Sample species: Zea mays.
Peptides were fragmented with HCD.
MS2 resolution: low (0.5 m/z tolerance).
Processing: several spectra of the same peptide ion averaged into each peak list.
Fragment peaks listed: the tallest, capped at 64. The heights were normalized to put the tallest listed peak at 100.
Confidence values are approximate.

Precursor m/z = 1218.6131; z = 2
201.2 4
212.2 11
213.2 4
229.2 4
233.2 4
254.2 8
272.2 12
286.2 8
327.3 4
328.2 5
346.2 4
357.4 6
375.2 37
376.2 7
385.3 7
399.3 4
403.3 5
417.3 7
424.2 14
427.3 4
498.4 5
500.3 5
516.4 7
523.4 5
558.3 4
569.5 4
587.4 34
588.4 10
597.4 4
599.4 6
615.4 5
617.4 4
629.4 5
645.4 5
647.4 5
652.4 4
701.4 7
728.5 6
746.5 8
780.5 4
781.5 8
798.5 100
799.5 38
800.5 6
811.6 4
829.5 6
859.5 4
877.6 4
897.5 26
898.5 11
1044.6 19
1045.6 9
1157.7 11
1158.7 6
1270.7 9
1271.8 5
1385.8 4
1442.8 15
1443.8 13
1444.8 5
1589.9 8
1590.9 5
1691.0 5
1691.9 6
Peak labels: [(375.2, "y3 +PMK"), (587.4, "y5 +PD"), (701.4, "y6 +N"), (798.5, "y7 +P"), (897.5, "y8 +V"), (1044.6, "y9 +F"), (1157.7, "y10 +L"), (1270.7, "y11 +L"), (1385.8, "y12 +D"), (1442.8, "y13 +G"), (1589.9, "y14 +F"), (1691.0, "y15 +T"), (272.2, "b3 +VAT"), (403.3, "b4 +M"), (516.4, "b5 +L"), (617.4, "b6 +T"), (746.5, "b7 +E"), (357.4, "y3-H2O"), (569.5, "y5-H2O"), (780.5, "y7-H2O"), (781.5, "y7-NH3"), (254.2, "b3-H2O"), (385.3, "b4-H2O"), (498.4, "b5-H2O"), (599.4, "b6-H2O"), (728.5, "b7-H2O"), (829.5, "b8-H2O"), (376.2, "y3 13C"), (588.4, "y5 13C"), (799.5, "y7 13C"), (898.5, "y8 13C"), (1045.6, "y9 13C"), (1158.7, "y10 13C"), (1271.8, "y11 13C"), (1443.8, "y13 13C"), (1590.9, "y14 13C"), (1691.9, "y15 13C")]
Ranked matches:
1. VATMLTETFGDLLFVPNPDPMK (0.99)
Backbone bonds with an ion: 16 of 21